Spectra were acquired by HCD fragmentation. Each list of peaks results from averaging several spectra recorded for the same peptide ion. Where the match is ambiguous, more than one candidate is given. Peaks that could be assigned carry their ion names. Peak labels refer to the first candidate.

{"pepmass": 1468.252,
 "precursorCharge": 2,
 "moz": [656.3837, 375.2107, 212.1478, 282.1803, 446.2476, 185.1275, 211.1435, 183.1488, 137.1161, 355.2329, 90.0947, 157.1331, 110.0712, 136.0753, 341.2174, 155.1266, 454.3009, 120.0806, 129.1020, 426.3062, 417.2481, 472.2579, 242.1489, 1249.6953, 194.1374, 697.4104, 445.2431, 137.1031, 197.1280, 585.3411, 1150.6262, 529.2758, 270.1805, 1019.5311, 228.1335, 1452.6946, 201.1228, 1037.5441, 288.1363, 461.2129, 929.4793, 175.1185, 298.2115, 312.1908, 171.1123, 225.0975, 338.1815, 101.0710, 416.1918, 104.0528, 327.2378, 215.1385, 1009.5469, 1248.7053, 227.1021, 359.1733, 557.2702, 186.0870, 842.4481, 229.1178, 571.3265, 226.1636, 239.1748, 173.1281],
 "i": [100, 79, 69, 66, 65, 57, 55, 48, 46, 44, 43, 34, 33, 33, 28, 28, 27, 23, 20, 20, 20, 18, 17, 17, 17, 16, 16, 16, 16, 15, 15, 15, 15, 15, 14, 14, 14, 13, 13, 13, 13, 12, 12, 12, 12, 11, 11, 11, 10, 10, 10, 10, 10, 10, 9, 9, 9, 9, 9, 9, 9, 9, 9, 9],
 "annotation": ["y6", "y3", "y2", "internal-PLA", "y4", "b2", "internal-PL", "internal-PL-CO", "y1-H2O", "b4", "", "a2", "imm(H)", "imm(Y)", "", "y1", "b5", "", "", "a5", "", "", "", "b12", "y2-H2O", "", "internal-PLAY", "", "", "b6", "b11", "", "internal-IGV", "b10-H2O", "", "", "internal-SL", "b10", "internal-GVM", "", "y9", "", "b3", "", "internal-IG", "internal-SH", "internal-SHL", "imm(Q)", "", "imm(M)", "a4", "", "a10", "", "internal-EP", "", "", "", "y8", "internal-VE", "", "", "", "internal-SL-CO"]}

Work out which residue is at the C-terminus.
Lysine (K)

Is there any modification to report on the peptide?
Yes, as follows: a heavy SILAC label on K28.

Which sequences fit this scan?
#1 AIIGVMVESHLVEGNQSLESGEPLAYGK(+8) (99%)

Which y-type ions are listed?
y1, y2, y3, y4, y6, y8 and y9.

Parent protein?
Phospho-2-dehydro-3-deoxyheptonate aldolase, Phe-sensitive (aroG, P0AB91), residues 295 to 322.

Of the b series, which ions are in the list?
b2, b3, b4, b5, b6, b10, b11 and b12.

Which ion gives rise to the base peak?
The identity of the m/z 656.3837 peak is y6: the last 6 residues (PLAYGK), charge 1+.